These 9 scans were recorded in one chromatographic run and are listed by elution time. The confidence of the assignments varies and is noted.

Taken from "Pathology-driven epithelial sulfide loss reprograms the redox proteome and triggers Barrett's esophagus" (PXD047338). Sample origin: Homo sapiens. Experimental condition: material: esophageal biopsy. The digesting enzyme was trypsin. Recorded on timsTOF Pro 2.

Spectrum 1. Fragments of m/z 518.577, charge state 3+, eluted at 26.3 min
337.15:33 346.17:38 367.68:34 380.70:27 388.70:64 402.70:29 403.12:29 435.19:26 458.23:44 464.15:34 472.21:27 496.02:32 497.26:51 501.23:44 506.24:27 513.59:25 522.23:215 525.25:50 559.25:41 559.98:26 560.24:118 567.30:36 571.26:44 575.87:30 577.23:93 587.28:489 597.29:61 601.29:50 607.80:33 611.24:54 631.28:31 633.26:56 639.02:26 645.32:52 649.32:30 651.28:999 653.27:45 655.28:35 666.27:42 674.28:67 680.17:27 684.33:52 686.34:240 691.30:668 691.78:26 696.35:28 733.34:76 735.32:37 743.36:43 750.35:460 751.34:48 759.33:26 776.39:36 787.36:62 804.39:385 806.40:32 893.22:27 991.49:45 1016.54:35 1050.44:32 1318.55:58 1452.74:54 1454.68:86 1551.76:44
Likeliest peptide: VKEGM(diox)NIVEAM(ox)ER
Confidence in the match: 35%
Identified fragments: y4 = 522.23, y5 = 651.28, y6 = 750.35, y12 = 1454.68, b6 = 691.30, b7 = 804.39, b7(2+) = 402.70, y4-CH4SO = 458.23, y5-CH4SO = 587.28, y5-H2O = 633.26, y11-NH3(2+) = 655.28, b5-H2O = 559.25, b5-NH3 = 560.24, b6-NH3 = 674.28, b6-H2O(2+) = 337.15, b7-NH3 = 787.36, int. EGM(diox)N = 464.15

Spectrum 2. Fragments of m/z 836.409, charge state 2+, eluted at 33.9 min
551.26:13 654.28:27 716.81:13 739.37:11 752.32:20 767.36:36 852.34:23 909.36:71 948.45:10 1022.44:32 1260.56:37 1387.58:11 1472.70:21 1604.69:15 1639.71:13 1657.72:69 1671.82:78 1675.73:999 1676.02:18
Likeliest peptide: AQLGGPEAAKSDETAAK(fo)
Confidence in the match: 25%
Other contenders: AQLGGPEAAK(fo)SDETAAK 10%
Identified fragments (top candidate): y9 = 948.45, y15 = 1472.70, p = 1671.82

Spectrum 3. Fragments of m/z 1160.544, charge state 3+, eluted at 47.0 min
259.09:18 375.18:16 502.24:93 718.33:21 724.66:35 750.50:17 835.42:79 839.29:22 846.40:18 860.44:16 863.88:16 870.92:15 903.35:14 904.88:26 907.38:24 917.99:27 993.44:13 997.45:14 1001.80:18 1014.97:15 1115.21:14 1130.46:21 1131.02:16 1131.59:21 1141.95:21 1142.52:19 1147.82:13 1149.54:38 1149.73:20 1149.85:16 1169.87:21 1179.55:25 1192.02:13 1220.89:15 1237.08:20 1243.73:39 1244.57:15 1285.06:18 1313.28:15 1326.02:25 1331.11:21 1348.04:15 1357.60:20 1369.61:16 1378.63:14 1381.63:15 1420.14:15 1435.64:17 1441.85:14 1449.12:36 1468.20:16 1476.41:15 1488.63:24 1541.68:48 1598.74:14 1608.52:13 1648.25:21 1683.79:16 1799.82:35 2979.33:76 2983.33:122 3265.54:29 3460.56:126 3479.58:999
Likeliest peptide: NVALVSGDTEN(deam)AKGQGEQGSTGGTNISSTSEPKEE
Confidence in the match: 50%
Other contenders: NVALVSGDTENAKGQGEQ(deam)GSTGGTNISSTSEPKEE 15%; NVALVSGDTENAKGQ(deam)GEQGSTGGTNISSTSEPKEE 15%
Identified fragments (top candidate): y4 = 502.24, y6 = 718.33, y9 = 993.44, y13 = 1378.63, y14 = 1435.64, y28(2+) = 1420.14, y30 = 2983.33, y31(2+) = 1541.68, b18 = 1799.82, b28(2+) = 1331.11, b29(2+) = 1381.63, y2-H2O = 259.09, p = 3479.58

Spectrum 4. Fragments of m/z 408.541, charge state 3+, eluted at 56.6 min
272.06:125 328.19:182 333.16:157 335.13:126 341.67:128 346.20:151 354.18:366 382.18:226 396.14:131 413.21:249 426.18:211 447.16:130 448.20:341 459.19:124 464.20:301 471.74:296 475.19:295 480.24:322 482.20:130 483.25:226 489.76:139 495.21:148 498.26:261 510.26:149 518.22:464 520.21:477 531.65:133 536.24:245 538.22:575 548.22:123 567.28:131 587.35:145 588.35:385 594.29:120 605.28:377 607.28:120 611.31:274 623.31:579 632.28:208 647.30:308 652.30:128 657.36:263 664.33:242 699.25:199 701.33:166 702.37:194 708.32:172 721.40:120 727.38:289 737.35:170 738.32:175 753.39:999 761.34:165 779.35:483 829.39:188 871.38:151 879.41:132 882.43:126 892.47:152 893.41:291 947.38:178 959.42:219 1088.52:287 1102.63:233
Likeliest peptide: no reliable match

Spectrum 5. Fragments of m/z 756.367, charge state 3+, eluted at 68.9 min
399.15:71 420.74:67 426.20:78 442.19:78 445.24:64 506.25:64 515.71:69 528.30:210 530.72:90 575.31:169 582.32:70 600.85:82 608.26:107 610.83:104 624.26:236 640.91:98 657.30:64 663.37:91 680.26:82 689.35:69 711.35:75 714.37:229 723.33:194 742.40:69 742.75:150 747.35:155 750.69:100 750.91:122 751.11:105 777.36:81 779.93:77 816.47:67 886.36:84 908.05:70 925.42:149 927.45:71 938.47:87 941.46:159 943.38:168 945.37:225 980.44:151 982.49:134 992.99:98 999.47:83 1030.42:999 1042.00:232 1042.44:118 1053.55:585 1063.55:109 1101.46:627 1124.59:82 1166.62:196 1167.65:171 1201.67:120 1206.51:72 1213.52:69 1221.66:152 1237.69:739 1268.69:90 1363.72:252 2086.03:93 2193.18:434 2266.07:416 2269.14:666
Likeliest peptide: GQTEGKIPELLASGM(diox)VDNM(ox)TK
Confidence in the match: 40%
Identified fragments: y5 = 624.26, y6 = 723.33, y7 = 886.36, y8 = 943.38, y9 = 1030.42, y9(2+) = 515.71, y10 = 1101.46, y14(2+) = 777.36, b7 = 714.37, b10 = 1053.55, b11 = 1166.62, b12 = 1237.69, y4-CH4SO = 445.24, y18-NH3(2+) = 982.49, b4-NH3 = 399.15, b11-NH3(2+) = 575.31, b12-NH3(2+) = 610.83, b14-H2O = 1363.72, p-NH3(3+) = 750.69

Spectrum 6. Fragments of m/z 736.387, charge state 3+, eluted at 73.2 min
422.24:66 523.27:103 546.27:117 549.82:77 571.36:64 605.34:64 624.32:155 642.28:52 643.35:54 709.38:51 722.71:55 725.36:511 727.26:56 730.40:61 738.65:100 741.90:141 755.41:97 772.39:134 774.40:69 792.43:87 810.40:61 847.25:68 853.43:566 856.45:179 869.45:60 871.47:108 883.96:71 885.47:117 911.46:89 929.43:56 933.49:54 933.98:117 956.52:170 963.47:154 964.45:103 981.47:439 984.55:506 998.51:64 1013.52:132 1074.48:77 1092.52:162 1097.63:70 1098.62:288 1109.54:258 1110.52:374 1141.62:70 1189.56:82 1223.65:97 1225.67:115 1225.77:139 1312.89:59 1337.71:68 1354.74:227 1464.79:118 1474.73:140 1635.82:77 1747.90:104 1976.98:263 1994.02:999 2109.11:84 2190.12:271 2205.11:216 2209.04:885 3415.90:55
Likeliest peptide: VLETKWNLLQ(deam)QQTTTTSSK
Confidence in the match: 75%
Identified fragments: y5 = 523.27, y6 = 624.32, y7 = 725.36, y8 = 853.43, y9 = 981.47, y10 = 1110.52, y16(2+) = 933.49, b7 = 871.47, b8 = 984.55, b9 = 1097.63, b11 = 1354.74, b12(2+) = 741.90, b13(2+) = 792.43, y9-H2O = 963.47, y9-NH3 = 964.45, y10-H2O = 1092.52, y14-NH3(2+) = 810.40, y15-NH3 = 1747.90, y17-H2O = 1976.98, b10-NH3(2+) = 605.34, b11-NH3 = 1337.71, b12-H2O = 1464.79, p-H2O(3+) = 730.40

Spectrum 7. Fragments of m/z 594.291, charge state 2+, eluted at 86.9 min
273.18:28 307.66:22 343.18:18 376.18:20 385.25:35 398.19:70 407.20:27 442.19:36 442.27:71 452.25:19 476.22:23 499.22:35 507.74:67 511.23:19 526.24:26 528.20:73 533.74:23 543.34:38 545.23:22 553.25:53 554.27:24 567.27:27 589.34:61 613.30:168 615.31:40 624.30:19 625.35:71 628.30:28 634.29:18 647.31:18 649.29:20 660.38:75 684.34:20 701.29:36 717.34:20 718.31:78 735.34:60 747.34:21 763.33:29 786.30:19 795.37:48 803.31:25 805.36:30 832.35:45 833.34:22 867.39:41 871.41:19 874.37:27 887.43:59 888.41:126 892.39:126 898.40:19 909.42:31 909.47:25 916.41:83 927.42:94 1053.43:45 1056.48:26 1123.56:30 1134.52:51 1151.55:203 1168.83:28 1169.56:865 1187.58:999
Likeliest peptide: LFDQAFGLPR + an aluminium ion in place of three protons (+23.958 Da) (site open)
Confidence in the match: 40%
Identified fragments: y3 = 385.25, y4 = 442.27, y5 = 589.34, y6 = 660.38, y8 = 927.42, b4 = 528.20, b8 = 916.41, y8-H2O = 909.42, y9-H2O = 1056.48, b7-NH3 = 786.30, b8-H2O = 898.40, a8 = 888.41

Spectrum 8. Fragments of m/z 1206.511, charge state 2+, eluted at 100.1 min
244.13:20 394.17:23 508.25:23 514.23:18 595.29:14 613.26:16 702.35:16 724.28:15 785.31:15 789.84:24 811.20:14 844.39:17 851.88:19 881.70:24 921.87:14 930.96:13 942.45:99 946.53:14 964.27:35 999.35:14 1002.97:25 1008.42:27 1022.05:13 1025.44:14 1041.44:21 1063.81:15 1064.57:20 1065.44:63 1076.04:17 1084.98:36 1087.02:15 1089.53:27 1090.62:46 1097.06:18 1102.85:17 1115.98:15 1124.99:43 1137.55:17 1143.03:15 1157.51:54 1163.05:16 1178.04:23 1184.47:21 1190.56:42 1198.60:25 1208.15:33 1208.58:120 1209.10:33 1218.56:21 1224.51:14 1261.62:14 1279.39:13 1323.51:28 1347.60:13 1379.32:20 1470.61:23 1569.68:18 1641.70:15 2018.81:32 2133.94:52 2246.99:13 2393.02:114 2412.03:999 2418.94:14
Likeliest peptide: DKPSGDTAAVFEEGGDVDDLLDM(ox)
Confidence in the match: 90%
Identified fragments: y3 = 394.17, y9 = 1008.42, y10 = 1065.44, y12 = 1323.51, y13 = 1470.61, y14 = 1569.68, b2 = 244.13, b10 = 942.45, b11 = 1089.53, b12 = 1218.56, b13 = 1347.60, b22 = 2246.99, p = 2412.03

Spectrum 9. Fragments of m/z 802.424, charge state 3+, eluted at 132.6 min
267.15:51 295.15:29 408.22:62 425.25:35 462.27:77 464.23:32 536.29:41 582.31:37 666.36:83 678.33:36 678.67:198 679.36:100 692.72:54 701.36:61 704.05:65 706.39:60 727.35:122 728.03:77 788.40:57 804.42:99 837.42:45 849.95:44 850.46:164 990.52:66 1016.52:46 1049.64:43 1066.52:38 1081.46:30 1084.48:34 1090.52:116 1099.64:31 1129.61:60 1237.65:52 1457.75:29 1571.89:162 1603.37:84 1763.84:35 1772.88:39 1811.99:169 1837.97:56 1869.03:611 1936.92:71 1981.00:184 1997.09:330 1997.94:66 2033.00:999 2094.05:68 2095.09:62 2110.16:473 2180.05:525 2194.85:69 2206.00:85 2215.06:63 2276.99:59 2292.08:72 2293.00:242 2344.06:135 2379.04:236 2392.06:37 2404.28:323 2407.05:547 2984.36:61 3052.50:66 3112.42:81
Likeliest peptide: not identified